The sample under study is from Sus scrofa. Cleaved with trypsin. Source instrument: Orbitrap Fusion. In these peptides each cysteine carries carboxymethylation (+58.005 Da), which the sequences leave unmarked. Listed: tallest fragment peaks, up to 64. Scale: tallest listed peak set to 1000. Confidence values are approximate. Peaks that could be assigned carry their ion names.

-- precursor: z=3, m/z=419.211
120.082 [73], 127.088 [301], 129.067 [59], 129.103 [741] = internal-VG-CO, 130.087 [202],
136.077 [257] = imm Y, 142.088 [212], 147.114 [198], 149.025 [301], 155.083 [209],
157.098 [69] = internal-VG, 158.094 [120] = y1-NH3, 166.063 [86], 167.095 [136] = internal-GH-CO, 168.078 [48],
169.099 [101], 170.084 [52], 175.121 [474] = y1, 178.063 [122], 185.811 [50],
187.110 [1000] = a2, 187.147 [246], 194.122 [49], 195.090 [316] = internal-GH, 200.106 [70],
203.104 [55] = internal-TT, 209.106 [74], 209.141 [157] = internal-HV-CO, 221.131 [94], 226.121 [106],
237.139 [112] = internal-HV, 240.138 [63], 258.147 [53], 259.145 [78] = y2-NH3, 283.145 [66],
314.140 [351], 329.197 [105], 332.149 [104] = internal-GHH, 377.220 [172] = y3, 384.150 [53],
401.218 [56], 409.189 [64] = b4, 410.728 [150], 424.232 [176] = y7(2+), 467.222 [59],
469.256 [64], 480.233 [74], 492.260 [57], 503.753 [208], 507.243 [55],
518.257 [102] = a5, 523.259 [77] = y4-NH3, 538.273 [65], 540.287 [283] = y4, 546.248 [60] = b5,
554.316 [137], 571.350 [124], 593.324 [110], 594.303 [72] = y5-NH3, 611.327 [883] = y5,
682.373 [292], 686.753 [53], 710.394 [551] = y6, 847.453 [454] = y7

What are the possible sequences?
DVGHHVAYTTR (0.99)

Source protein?
Mucin-2 (A0A8D1ICB6), residues 942 to 952 (shared; other genes: 17).

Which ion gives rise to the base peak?
At m/z 187.110: a2, corresponding to the first 2 residues (DV), charge 1+, minus CO.

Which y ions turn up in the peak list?
y1, y3, y4, y5, y6 and y7.